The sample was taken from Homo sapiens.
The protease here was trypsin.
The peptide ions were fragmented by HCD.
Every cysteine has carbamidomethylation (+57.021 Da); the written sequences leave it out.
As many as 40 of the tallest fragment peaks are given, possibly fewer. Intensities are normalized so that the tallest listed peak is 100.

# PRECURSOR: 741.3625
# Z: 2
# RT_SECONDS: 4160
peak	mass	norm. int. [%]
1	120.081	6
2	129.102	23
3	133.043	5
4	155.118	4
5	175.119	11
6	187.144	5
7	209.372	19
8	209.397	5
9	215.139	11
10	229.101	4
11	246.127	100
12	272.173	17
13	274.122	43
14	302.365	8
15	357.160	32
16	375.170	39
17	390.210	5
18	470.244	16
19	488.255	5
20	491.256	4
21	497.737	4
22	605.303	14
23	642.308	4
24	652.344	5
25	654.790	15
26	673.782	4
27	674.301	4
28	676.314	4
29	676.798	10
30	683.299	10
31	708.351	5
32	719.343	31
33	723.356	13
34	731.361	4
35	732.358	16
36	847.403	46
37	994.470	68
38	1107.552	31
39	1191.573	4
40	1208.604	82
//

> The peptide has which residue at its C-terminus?
Arginine (R)

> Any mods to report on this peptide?
No.

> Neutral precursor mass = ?
The value is 1480.710 Da, the product of (m/z − 1.00728) and 2.

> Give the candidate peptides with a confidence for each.
CITLFQNNTTNR
Probability: 99%
Lower-ranked matches: nothing close

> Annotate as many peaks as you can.
246.127 [a2], 1208.604 [y10], 994.470 [y8], 847.403 [y7], 274.122 [b2], 375.170 [b3], 357.160 [b3-H2O], 719.343 [y6], 1107.552 [y9], 470.244 [b4-H2O], 732.358 [precursor-H2O++], 605.303 [y5], 175.119 [y1], 215.139 [int. IT], 120.081 [immonium F], 390.210 [y3], 488.255 [b4], 187.144 [int. IT-CO], 652.344 [y11-H2O++], 133.043 [a1], 491.256 [y4], 1191.573 [y10-NH3], 497.737 [y8++]

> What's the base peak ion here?
The peak at m/z 246.127 belongs to a2, i.e. the first 2 residues (CI), charge 1+, minus CO.

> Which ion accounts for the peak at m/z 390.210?
For m/z 390.210, the assignment is y3: the last 3 residues (TNR), charge 1+.

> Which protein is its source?
Serine/threonine-protein kinase D2 (PRKD2, Q9BZL6), residues 425 to 436.

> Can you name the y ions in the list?
y1, y3, y4, y5, y6, y7, y8, y9 and y10.